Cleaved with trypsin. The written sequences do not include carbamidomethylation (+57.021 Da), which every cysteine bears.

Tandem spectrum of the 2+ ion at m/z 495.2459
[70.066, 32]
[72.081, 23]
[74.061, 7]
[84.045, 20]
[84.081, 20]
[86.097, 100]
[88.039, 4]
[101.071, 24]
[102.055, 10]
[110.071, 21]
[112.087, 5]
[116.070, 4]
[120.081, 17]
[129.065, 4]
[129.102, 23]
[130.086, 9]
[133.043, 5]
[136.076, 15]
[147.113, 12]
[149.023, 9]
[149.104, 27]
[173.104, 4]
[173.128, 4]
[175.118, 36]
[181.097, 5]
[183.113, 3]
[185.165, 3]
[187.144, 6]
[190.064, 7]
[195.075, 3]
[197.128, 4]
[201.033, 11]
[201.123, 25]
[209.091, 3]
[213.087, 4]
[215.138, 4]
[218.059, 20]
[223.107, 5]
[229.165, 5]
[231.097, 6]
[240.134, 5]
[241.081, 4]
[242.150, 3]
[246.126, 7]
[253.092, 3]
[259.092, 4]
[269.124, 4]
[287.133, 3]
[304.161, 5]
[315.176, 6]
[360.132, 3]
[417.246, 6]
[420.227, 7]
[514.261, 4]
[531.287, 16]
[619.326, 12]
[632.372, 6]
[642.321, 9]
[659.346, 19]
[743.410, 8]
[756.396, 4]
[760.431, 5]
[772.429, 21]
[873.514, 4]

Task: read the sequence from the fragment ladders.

The 2+ precursor ion, m/z 495.2459, has neutral mass 988.477 Da.

y series, reading in from the C-terminus, initial value water plus a proton (19.018):
y1 175.118: +156.100 = R
y2 304.161: +129.043 = E
y3 417.246: +113.085 = L/I
y4 531.287: +114.041 = N
y5 659.346: +128.059 = Q
y6 772.429: +113.083 = L/I
From the last y ion to the intact peptide (MH+): 217.06 = a gap that could be C(+57.02) + G

Reading, N- to C-terminus: (217.06 Da)LQNLER (unresolved stretches are given as masses). Leu and Ile weigh the same, so both are written L.

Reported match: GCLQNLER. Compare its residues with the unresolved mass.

217.06: GC(+57.02), 217.052 by calculation
The whole peptide comes to 988.476 Da, against 988.477 measured.

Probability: 99%
Fragment matches:
  84.045 imm(E-H2O)
  86.097 imm(L/I)
  101.071 imm(Q)
  102.055 imm(E)
  112.087 imm(R-NH3)
  133.043 imm(C(cam))
  175.118 y1
  190.064 a2
  218.059 b2
  287.133 y2-NH3
  304.161 y2
  417.246 y3
  514.261 y4-NH3
  531.287 y4
  642.321 y5-NH3
  659.346 y5
  772.429 y6